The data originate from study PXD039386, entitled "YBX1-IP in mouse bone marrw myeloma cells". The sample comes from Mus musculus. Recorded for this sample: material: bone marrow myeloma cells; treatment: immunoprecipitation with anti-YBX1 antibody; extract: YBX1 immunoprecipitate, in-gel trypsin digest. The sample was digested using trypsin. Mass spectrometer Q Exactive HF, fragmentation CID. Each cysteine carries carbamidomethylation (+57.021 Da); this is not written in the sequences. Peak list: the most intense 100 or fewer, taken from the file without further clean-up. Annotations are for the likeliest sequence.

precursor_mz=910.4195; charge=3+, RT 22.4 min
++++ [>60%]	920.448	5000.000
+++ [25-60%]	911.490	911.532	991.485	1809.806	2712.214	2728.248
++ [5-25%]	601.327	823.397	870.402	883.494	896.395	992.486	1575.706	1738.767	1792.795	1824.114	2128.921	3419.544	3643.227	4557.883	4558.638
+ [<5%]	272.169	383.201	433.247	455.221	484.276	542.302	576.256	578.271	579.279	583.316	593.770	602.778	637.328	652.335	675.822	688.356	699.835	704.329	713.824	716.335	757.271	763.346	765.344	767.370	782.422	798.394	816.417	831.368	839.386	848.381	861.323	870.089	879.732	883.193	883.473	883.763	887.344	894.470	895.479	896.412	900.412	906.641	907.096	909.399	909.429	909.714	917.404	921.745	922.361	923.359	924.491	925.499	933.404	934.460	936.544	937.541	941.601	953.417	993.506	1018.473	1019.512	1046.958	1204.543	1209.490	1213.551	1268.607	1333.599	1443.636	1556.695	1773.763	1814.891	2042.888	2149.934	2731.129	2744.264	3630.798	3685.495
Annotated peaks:
433.247 → y(4)
637.328 → y(6)
823.397 → y(8)
920.448 → y(9)
991.485 → y(10)
1268.607 → y(12)
763.346 → y(14)++
2128.921 → y(19)
601.327 → b(6)
688.356 → b(7)
816.417 → b(8)
1018.473 → b(10)
1204.543 → b(11)
602.778 → b(11)++
1333.599 → b(12)
1575.706 → b(14)
1738.767 → b(15)
1809.806 → b(16)
1046.958 → b(19)++
2149.934 → b(20)
383.201 → b(4)-H2O
583.316 → b(6)-H2O
798.394 → b(8)-H2O
593.770 → b(11)-H2O++
1443.636 → b(13)-H2O
1792.795 → b(16)-NH3
896.395 → b(16)-H2O++
992.486 → y(10) iso1
Best hit: KNASSISQDSWEQNYAPGEGFQSAK
ID confidence: almost certain, 99%
Elemental formula: C117H173N33O43; Theoretical neutral mass: 2728.2365 Da; Bonds covered: 14 of 24; Neutral mass: 2728.237 Da; Order not fixed by the main ion series: K1-I6, D9-S10, G18-E19, Q22-K25